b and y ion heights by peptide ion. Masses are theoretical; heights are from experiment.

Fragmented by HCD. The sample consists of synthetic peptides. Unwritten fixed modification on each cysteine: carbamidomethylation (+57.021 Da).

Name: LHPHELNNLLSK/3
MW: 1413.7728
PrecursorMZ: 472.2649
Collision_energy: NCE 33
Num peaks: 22
147.113 18 y1
234.145 49 y2
243.135 8 b4²⁺
251.150 100 b2
307.656 20 b5²⁺
347.229 25 y3
421.219 8 b7²⁺
460.313 10 y4
478.241 33 b8²⁺
485.262 13 b4
534.296 43 y9²⁺
582.822 45 y10²⁺
614.305 13 b5
651.352 3 y11²⁺
688.399 20 y6
727.389 3 b6
801.483 14 y7
841.432 3 b7
930.525 21 y8
955.474 8 b8
1067.584 6 y9
1068.558 6 b9

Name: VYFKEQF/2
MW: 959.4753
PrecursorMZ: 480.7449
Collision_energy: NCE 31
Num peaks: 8
166.086 26 y1
263.139 30 b2
294.145 12 y2
423.187 12 y3
551.282 52 y4
667.345 5 b5
698.351 100 y5
861.414 40 y6

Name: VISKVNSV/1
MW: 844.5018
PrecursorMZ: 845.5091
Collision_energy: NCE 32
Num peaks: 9
213.160 23 b2
300.192 17 b3
428.287 40 b4
527.355 100 b5
546.325 25 y5
633.357 43 y6
641.398 24 b6
728.430 18 b7
746.441 13 y7

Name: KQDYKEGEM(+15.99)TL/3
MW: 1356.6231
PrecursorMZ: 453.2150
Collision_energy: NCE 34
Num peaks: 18
132.102 94 y1
233.150 37 y2
257.161 14 b2
332.177 2 b5²⁺
372.188 100 b3
380.185 4 y3
396.698 8 b6²⁺
425.209 10 b7²⁺
489.730 65 b8²⁺
509.228 6 y4
535.251 41 b4
563.248 18 b9²⁺
566.249 4 y5
613.772 10 b10²⁺
663.346 8 b5
792.389 4 b6
849.410 4 b7
978.453 4 b8

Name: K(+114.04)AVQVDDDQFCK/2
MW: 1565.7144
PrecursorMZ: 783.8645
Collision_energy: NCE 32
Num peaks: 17
147.113 12 y1
307.143 56 y2
314.182 57 b2
413.251 97 b3
454.212 39 y3
541.309 14 b4
582.270 35 y4
640.378 10 b5
697.297 32 y5
755.405 8 b6
812.324 40 y6
927.351 78 y7
1026.420 80 y8
1113.517 8 b9
1154.478 58 y9
1253.547 100 y10
1324.584 37 y11

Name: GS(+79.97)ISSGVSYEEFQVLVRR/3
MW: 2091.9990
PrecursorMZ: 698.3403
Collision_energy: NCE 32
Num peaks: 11
175.119 2 y1
459.288 1 y7²⁺
523.809 2 y8²⁺
588.330 2 y9²⁺
669.862 4 y10²⁺
713.378 22 y11²⁺
762.912 8 y12²⁺
791.423 28 y13²⁺
834.939 42 y14²⁺
878.455 100 y15²⁺
934.997 2 y16²⁺